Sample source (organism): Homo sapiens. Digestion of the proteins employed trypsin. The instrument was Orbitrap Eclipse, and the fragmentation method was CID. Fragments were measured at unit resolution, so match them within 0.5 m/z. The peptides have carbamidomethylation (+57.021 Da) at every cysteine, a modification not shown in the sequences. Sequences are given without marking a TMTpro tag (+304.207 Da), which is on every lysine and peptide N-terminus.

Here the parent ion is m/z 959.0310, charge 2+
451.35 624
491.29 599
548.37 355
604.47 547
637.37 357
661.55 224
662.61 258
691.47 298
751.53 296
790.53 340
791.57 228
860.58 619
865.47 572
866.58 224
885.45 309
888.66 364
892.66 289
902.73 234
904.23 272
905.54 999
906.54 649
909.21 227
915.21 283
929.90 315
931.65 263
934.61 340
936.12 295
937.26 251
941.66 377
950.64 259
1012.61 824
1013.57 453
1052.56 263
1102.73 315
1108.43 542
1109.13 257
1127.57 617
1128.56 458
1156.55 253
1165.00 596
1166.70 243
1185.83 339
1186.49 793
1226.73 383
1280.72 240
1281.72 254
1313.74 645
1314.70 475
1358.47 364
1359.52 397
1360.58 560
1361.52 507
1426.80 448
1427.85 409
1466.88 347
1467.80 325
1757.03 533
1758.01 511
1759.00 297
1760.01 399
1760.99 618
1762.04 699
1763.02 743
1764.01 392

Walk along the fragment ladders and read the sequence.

Converting the precursor at m/z 959.0310 (2+) to neutral mass gives 1916.047 Da.

For the y series, read from the C-terminus and start from water plus a proton (19.018):
y1 451.35: +432.33 = K(+304.21)
y2 637.37: +186.02 = W
y3 751.53: +114.16 = N
y4 865.47: +113.94 = N
y5 1012.61: +147.14 = F
y6 1127.57: +114.96 = D
y7 1226.73: +99.16 = V
y8 1313.74: +87.01 = S
y9 1426.80: +113.06 = L/I
MH+ exceeds the last y ion by 490.25, corresponding to W with the terminal +304.21

Here is the b series, read from the N-terminus and starting from a proton (1.007):
b1 491.29: +490.28 = W with the terminal +304.21
b2 604.47: +113.18 = L/I
b3 691.47: +87.00 = S
b4 790.53: +99.06 = V
b5 905.54: +115.01 = D
b6 1052.56: +147.02 = F
b7 1166.70: +114.14 = N
b8 1280.72: +114.02 = N
b9 1466.88: +186.16 = W
Going from the last b ion to the whole peptide (MH+ minus water): 432.16 = K(+304.21)

For the matched peptide, WLSVDFNNWK, the calculated mass is 1916.044 Da. The mass differences alone cannot distinguish L from I.

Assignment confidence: 99%
Explained peaks:
mz,ion
905.54,b5+
1012.61,y5+
906.54,b5+ 13C
1313.74,y8+
451.35,y1+
1127.57,y6+
491.29,b1+
865.47,y4+
604.47,b2+
1314.70,y8+ 13C
1128.56,y6+ 13C
1013.57,y5+ 13C
1426.80,y9+
1427.85,y9+ 13C
1226.73,y7+
637.37,y2+
1466.88,b9+
790.53,b4+
1467.80,b9+ 13C
691.47,b3+
751.53,y3+
1052.56,b6+
1166.70,b7+
1280.72,b8+
866.58,y4+ 13C